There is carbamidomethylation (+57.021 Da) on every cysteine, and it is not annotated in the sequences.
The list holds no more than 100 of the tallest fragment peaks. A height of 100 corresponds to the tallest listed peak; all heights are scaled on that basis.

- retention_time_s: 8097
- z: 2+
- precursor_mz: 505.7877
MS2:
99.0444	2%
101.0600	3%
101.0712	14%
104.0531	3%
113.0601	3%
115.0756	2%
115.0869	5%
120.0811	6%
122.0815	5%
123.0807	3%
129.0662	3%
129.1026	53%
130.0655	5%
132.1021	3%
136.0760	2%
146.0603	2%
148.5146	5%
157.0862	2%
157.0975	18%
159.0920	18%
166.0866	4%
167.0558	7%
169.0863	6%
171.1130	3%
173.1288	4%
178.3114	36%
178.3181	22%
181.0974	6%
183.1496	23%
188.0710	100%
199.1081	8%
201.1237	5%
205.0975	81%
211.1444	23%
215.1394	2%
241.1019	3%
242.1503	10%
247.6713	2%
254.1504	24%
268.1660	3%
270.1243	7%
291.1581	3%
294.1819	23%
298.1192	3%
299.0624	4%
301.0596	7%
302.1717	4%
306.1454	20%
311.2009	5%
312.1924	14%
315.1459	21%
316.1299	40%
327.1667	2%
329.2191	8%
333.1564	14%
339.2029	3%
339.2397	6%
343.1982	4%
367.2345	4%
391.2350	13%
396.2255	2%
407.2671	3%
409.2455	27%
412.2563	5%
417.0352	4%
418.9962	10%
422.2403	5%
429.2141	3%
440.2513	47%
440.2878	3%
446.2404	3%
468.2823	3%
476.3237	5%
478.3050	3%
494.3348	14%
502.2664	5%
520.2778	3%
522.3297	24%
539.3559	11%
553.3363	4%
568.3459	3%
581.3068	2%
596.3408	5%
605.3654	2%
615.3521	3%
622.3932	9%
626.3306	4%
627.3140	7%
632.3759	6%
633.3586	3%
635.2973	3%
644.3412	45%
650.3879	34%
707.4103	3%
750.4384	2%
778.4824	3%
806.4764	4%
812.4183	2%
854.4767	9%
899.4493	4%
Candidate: GVPLPTLQW
Estimated confidence: 99%
Close rivals: none close
Modified residues: none; Elemental formula: C49H75N11O12; Calculated monoisotopic mass: 1009.5597 Da; Mass error: +1.2 ppm; Cleavages seen: 6 of 8; Source protein: Protein sidekick-1 (SDK1, Q7Z5N4); Residues: 412-420; Precursor neutral mass: 1009.561 Da; Cleavage: one end was not made by the enzyme; Order taken from the database: G1-V2, P5-T6
Matched peaks:
y(1): 205.10
y(2): 333.16
y(3): 446.24
y(5): 644.34
y(7): 854.48
b(2): 157.10
b(3): 254.15
b(4): 367.23
b(8): 806.48
y(2)-18: 315.15
y(2)-17: 316.13
y(3)-17: 429.21
y(5)-18: 626.33
y(5)-17: 627.31
a(2): 129.10
a(4): 339.24
a(8): 778.48
internal LPT-18: 294.18
internal LPT: 312.19
internal TLQ: 343.20
internal VPLP: 407.27
internal PLPT: 409.25
internal PTLQ: 440.25
internal PLPTL: 522.33
internal PLPTLQ: 650.39
imm(Q): 101.07
imm(W): 159.09

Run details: The sample analysed here came from Homo sapiens. The protease used was chymotrypsin. The method of fragmentation was HCD.